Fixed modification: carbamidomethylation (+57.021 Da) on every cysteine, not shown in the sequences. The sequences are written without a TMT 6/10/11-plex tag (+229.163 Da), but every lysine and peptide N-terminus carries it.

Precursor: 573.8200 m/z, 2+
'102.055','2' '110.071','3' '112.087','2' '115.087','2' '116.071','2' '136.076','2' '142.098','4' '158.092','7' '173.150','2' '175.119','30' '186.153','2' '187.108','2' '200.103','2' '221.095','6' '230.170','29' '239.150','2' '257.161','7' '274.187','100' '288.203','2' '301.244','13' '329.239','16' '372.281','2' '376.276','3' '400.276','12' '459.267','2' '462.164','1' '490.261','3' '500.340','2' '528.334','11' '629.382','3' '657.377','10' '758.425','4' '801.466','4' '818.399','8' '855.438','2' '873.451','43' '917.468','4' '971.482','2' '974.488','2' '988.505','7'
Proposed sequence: VAQETDVR
Assignment confidence: very strong, 99%
Mods: only the fixed ones; Formula: C45[13C]4H84N13[15N]O17; Matched intensity: 85%; Backbone bonds with an ion: 7 of 7; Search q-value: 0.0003; Species: Homo sapiens; Observed mass: 1145.625 Da
Annotated peaks: 175.119 y(1)+ | 274.187 y(2)+ | 490.261 y(4)+ | 818.399 y(7)+ | 329.239 b(1)+ | 400.276 b(2)+ | 528.334 b(3)+ | 657.377 b(4)+ | 758.425 b(5)+ | 873.451 b(6)+ | 158.092 y(1)-NH3+ | 257.161 y(2)-NH3+ | 855.438 b(6)-H2O+ | 301.244 a(1)+ | 372.281 a(2)+ | 500.340 a(3)+ | 629.382 a(4)+ | 200.103 AQ internal | 102.055 imm(E) | 112.087 imm(R-NH3) | 230.170 tag ion

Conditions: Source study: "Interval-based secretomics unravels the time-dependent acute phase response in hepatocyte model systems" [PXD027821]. In terms of species, the sample is from Homo sapiens. Recorded for this sample: material: secretome (cell culture supernatant). Protease used: trypsin. Run on Q Exactive.